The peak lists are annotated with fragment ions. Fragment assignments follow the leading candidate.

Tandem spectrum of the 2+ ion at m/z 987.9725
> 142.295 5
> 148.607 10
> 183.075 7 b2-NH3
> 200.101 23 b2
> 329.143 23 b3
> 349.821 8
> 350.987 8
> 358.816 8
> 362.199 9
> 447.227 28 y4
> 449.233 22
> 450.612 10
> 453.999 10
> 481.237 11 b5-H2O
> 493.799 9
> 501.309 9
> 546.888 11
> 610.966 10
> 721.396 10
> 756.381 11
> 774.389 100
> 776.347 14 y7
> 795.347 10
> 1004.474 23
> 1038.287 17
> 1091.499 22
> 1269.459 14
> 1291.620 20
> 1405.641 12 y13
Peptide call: AQEVAADSLSNLDVDGQSR [highly likely, 90%]
Mods: none | Calculated mass: 1973.9290 Da | Precursor error: +0.7 ppm | Explained intensity: 25% | Bond coverage: 5 of 18

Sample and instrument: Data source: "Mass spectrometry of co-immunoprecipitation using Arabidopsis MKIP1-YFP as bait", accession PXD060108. The sample was taken from Arabidopsis thaliana. Conditions of this sample: strain: Col-0; extract: anti-YFP co-immunoprecipitate. Digest: trypsin. Acquisition instrument: Q Exactive. These are deconvoluted peaks, so an ion of higher charge, the precursor included, can appear at its 1+ m/z.